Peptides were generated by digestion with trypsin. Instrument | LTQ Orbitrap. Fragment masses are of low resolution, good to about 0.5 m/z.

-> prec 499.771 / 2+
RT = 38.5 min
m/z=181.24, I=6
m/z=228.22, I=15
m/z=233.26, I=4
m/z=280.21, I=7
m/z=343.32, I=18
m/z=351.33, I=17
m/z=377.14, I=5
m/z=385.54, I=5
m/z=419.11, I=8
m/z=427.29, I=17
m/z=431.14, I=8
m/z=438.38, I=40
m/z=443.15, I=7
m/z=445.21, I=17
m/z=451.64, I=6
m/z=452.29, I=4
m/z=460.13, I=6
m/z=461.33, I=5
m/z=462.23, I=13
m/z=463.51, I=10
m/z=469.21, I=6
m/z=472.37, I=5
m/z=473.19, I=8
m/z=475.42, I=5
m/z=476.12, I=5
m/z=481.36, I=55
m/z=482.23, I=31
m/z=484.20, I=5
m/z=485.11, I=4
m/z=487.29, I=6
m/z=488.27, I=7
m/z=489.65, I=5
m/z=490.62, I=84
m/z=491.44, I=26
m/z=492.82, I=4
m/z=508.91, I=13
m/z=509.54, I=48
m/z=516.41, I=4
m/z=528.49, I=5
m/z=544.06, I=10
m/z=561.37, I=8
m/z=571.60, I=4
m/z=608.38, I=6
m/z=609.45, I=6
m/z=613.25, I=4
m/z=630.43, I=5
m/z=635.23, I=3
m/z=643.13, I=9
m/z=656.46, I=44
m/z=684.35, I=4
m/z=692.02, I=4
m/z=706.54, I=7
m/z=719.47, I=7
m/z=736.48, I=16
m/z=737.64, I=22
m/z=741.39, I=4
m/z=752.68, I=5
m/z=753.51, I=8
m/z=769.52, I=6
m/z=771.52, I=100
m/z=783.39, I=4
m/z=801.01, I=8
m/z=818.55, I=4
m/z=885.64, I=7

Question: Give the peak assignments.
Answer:
y1: 181.24
y2: 280.21
y3: 351.33
y4: 438.38
y5: 509.54
y6: 656.46
y7: 771.52
y8: 885.64
b2: 228.22
b3: 343.32
b5: 561.37
b7: 719.47
b8: 818.55
y7-H2O: 753.51
b4-H2O: 472.37
b6-H2O: 630.43
precursor-H2O^2+: 490.62

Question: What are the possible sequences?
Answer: LNDFASAVR[+6.0201]
Estimated confidence: 99%
Close rivals: none

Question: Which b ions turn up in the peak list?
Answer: b2, b3, b5, b7 and b8.